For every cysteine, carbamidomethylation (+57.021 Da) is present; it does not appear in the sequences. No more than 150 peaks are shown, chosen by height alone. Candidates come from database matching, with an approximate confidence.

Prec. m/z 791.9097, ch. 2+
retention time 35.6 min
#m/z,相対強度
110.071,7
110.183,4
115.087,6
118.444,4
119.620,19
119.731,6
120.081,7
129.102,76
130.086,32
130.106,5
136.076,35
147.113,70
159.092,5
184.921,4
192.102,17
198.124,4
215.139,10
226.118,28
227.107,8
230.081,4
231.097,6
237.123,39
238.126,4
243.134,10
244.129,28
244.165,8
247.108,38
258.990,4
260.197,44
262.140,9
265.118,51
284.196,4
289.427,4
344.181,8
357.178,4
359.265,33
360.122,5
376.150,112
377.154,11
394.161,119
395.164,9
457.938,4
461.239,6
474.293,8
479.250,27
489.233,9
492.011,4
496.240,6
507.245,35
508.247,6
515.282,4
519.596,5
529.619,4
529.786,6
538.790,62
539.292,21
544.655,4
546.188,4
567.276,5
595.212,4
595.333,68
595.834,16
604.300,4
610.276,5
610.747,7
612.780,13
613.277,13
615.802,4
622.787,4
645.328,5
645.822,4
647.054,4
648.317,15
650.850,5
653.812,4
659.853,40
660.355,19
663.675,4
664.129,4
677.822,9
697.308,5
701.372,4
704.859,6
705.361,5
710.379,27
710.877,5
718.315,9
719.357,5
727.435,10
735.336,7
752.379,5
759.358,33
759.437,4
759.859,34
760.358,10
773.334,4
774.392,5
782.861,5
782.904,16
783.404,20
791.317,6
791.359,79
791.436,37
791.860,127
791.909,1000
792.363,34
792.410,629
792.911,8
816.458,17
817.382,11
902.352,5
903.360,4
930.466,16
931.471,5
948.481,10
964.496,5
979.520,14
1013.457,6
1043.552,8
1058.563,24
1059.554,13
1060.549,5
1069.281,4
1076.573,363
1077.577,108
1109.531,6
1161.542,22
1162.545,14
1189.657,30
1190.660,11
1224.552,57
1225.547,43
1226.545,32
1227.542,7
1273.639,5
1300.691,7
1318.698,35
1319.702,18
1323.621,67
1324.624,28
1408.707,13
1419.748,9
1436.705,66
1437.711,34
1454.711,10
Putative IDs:
#1 YTELPYGREDVLK	very high
Mods: none
Formula: C72H111N17O23
Precursor error: +0.6 ppm
Bonds covered: 11 of 12
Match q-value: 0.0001
Protein match: Cathepsin S (CTSS, P25774)
Residues: 227-239
Protein's organism: Homo sapiens
Measured neutral mass: 1581.805 Da
Order not fixed by the main ion series: R8-E9
Assignments: 147.113 y_1+, 260.197 y_2+, 359.265 y_3+, 474.293 y_4+, 759.437 y_6+, 816.458 y_7+, 979.520 y_8+, 1076.573 y_9+, 538.790 y_9++, 1189.657 y_10+, 595.333 y_10++, 1318.698 y_11+, 659.853 y_11++, 1419.748 y_12+, 710.379 y_12++, 265.118 b_2+, 394.161 b_3+, 507.245 b_4+, 604.300 b_5+, 1109.531 b_9+, 1224.552 b_10+, 612.780 b_10++, 1323.621 b_11+, 1436.705 b_12+, 129.102 y_1-H2O+, 130.086 y_1-NH3+, 1058.563 y_9-H2O+, 529.786 y_9-H2O++, 1300.691 y_11-H2O+, 650.850 y_11-H2O++, 701.372 y_12-H2O++, 247.108 b_2-H2O+, 376.150 b_3-H2O+, 489.233 b_4-H2O+, 237.123 a_2+, 479.250 a_4+, 1408.707 a_12+, 782.904 parent-H2O++, 791.909 parent++, 215.139 int. EL-CO, 231.097 int. TE, 243.134 int. EL, 344.181 int. TEL, 718.315 int. PYGRED, 136.076 immonium Y, 130.106 y_1-H2O+ iso1, 238.126 a_2+ iso1, 377.154 b_3-H2O+ iso1, 395.164 b_3+ iso1, 508.247 b_4+ iso1, 539.292 y_9++ iso1, 595.834 y_10++ iso1, 613.277 b_10++ iso1, 660.355 y_11++ iso1, 710.877 y_12++ iso1, 783.404 parent-H2O++ iso1, 792.410 parent++ iso1, 792.911 parent++ iso2, 1077.577 y_9+ iso1, 1190.660 y_10+ iso1, 1225.547 b_10+ iso1, 1226.545 b_10+ iso2, 1227.542 b_10+ iso3, 1319.702 y_11+ iso1, 1324.624 b_11+ iso1, 1437.711 b_12+ iso1

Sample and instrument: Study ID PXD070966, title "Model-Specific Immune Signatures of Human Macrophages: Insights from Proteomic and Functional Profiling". Sampled organism(s): Homo sapiens. Conditions of this sample: material: PBMC-derived macrophages; treatment: untreated; time: 48 h; medium: RPMI-1640 with 5% human serum and M-CSF. Digestion enzyme: trypsin. Which instrument and fragmentation? Orbitrap Exploris 480 and HCD.